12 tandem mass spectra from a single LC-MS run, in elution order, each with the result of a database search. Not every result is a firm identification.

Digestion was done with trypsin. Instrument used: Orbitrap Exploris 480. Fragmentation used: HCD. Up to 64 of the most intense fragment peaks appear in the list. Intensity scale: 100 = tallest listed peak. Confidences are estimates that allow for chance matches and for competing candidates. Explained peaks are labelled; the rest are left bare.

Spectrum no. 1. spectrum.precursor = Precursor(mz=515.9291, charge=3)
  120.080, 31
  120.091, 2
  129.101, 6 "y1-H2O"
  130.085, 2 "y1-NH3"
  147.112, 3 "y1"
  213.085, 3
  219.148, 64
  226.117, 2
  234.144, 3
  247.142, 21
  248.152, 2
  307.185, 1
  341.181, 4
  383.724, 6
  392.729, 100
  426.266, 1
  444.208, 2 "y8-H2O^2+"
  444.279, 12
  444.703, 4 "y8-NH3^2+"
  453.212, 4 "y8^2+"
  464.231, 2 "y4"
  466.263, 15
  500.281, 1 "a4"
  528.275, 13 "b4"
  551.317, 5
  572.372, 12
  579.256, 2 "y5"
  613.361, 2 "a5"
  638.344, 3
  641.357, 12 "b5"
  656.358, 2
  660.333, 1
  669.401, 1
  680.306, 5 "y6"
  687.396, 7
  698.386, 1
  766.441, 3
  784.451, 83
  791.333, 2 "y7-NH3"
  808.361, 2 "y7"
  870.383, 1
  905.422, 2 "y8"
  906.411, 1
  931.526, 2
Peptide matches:
* LREEIPQTN(+0.98)SETK - 90%
Modified residues: deamidation on N9
Molecular formula: C64H108N18O26
Share of listed intensity explained: 14%
Observed mass: 1544.765 Da

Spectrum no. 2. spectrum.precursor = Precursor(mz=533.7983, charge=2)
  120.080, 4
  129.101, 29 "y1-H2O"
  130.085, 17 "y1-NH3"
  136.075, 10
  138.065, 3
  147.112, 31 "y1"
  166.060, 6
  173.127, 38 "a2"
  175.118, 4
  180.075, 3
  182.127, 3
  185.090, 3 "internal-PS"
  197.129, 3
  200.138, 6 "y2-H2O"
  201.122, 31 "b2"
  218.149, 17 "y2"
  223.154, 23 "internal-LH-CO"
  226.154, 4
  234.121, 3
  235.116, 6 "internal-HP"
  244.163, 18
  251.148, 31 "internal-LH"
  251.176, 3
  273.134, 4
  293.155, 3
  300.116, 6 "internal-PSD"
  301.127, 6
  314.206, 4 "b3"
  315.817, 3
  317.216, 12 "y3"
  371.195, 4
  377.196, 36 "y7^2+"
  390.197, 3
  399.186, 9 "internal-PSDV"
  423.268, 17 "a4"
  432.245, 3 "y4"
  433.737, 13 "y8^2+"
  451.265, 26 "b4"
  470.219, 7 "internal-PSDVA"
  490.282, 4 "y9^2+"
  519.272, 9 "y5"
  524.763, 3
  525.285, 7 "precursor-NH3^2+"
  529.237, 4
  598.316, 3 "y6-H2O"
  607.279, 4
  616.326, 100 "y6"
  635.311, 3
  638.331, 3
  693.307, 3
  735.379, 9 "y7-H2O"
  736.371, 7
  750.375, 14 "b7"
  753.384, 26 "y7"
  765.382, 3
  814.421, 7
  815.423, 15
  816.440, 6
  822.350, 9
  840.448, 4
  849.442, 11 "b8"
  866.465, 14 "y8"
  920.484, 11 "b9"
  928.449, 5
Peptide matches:
* SLLHPSDVAK - 99%
Modified residues: none
Molecular formula: C47H79N13O15
Share of listed intensity explained: 78%
Observed mass: 1065.582 Da

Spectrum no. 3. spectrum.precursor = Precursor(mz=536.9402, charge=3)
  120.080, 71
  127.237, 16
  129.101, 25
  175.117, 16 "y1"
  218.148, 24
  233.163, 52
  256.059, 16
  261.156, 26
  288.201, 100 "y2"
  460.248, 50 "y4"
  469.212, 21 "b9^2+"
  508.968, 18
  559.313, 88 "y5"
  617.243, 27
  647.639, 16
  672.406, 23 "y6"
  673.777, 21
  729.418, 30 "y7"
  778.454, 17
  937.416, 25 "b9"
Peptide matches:
* QGHSVQQDGLVGN(+0.98)LR - 90%
Modified residues: deamidation on N13
Molecular formula: C66H109N23O24
Share of listed intensity explained: 52%
Observed mass: 1607.799 Da

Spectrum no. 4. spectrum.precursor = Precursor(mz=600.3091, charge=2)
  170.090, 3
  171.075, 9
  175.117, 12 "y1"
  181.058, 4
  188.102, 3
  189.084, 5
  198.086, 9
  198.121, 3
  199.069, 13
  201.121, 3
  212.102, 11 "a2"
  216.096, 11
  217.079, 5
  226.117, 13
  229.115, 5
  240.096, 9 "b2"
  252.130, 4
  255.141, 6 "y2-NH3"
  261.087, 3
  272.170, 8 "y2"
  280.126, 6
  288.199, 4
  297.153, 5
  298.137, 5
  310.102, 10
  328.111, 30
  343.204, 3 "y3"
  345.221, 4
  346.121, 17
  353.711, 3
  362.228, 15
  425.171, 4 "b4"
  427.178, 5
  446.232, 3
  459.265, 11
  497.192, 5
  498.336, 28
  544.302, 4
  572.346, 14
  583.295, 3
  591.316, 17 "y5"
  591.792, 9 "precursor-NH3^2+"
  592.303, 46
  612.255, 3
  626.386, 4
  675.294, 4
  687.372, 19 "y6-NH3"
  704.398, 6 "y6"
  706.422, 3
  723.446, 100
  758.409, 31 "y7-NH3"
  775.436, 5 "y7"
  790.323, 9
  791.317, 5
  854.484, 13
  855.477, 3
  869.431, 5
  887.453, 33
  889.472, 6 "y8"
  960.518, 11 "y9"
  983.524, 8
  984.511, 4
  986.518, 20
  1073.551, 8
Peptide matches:
* QE(-18.01)ANALTFAPR - 90%
Modified residues: dehydration on E2
Molecular formula: C53H82N16O16
Share of listed intensity explained: 23%
Observed mass: 1198.604 Da

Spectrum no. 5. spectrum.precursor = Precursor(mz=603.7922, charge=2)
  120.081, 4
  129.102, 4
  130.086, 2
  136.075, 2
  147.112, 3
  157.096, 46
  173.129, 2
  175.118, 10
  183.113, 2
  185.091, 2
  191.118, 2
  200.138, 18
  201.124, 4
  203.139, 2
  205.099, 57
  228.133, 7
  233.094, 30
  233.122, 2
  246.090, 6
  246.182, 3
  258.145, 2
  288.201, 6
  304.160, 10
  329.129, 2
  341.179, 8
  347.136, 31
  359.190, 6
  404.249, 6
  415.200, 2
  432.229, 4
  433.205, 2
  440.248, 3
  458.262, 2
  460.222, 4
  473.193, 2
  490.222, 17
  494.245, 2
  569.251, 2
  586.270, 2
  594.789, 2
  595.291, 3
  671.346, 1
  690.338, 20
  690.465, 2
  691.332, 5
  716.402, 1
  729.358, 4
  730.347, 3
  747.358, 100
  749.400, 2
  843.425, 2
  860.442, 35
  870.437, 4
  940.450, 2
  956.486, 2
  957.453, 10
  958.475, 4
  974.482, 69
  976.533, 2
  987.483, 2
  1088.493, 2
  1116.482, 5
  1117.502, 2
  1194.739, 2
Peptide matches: unidentified
Observed mass: 1205.570 Da

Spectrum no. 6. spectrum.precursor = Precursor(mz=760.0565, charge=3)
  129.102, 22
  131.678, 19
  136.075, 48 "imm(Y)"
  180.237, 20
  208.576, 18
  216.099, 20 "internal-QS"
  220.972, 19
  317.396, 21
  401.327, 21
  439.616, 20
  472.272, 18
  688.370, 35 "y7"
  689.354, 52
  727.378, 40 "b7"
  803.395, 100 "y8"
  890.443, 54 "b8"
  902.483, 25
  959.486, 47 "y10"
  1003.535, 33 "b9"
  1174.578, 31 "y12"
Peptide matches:
* RAQSVANYLTSQGVN(+0.98)GANLSAR - 80%
* RAQSVANYLTSQGVNGAN(+0.98)LSAR - 10%
These differ only in where the modification sits.
Observed mass: 2277.148 Da

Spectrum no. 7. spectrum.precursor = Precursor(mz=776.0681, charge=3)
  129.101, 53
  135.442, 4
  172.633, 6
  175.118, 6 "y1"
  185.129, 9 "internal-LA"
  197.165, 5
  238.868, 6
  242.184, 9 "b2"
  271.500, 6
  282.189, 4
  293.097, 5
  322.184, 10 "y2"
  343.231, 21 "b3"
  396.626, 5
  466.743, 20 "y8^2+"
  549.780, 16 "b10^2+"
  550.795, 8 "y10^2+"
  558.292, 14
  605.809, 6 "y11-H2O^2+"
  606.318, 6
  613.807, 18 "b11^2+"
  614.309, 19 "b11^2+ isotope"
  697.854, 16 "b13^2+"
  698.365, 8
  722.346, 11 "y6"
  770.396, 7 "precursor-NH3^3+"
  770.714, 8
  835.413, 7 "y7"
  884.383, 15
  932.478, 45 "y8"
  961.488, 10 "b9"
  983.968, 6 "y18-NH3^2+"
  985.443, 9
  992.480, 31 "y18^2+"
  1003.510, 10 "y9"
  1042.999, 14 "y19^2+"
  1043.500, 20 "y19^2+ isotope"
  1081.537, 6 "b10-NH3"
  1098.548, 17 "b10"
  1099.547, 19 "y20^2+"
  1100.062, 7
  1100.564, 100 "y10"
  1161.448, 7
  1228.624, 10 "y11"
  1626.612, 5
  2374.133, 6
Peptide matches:
* KLTPSTEGFHQPAPLAEAD(+14.02)FR - 55%
* KLTPSTEGFHQPAPLAE(+14.02)ADFR - 30%
These differ only in where the modification sits.
Observed mass: 2325.182 Da

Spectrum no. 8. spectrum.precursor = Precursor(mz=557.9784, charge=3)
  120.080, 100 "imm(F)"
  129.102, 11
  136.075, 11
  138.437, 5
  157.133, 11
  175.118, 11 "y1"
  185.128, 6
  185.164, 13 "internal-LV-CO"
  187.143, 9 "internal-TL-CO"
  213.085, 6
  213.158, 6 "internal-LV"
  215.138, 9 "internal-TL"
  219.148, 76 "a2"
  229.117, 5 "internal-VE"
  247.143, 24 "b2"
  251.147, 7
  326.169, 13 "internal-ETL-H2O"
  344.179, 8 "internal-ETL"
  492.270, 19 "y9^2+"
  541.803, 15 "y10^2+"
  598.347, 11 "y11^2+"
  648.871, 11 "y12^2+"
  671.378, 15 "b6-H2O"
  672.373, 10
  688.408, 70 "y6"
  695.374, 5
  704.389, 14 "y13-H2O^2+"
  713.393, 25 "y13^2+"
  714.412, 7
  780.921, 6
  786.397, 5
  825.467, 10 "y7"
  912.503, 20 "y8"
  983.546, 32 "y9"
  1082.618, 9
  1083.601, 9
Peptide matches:
* FVETLVASHPGFIVR - 99%
Modified residues: none
Molecular formula: C79H122N20O20
Share of listed intensity explained: 83%
Observed mass: 1670.913 Da

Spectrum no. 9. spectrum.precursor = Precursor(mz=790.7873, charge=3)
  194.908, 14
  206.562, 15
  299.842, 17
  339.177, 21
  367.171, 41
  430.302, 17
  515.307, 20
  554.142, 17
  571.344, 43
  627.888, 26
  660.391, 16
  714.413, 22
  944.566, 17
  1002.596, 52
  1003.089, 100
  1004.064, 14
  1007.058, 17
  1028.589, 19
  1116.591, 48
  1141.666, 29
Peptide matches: none found
Observed mass: 2369.340 Da

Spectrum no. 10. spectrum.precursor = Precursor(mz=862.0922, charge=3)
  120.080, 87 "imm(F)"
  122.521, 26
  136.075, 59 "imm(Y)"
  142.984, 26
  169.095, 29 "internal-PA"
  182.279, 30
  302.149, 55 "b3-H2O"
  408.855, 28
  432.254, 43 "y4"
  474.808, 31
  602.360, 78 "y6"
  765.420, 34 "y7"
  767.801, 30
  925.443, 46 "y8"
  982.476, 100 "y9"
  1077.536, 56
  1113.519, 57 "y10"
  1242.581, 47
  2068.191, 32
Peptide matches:
* ATFLDDNGKPAVLQMGC(+57.02)YGIGVTR with an M+1 precursor - 90%
Modified residues: carbamidomethylation on C17
Molecular formula: C112H179N31O35S2
Share of listed intensity explained: 66%
Observed mass: 2583.255 Da (M+1 peak)

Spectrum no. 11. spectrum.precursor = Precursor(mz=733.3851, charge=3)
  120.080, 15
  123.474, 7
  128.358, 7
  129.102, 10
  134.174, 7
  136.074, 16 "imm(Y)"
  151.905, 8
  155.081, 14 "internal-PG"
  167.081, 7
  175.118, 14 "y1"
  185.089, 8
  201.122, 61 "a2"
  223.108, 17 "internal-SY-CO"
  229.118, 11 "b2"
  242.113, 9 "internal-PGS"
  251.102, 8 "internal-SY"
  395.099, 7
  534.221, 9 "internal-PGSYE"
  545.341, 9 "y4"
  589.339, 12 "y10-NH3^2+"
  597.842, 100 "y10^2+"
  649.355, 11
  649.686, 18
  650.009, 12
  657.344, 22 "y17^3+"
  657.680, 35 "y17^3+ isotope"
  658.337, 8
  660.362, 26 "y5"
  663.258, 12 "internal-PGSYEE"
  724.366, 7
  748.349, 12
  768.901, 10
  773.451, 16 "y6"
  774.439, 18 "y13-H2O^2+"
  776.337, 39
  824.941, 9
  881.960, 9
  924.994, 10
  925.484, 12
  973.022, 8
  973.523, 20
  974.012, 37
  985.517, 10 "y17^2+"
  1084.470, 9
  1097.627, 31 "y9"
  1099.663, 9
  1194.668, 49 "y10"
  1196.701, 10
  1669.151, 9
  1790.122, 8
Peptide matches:
* DLPGSYEELPPNLLDELKR - 90%
Modified residues: none
Molecular formula: C98H156N24O33
Share of listed intensity explained: 59%
Observed mass: 2197.133 Da

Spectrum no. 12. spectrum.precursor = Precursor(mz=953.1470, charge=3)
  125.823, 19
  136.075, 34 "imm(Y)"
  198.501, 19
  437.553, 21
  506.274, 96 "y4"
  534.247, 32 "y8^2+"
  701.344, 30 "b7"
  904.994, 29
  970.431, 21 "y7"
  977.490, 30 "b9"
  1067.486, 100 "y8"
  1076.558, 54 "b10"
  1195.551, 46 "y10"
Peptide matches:
* VKDSN(+0.98)GVYLVPAFTGLGAPYWDPYAR - 80%
* other - 20%
Observed mass: 2856.419 Da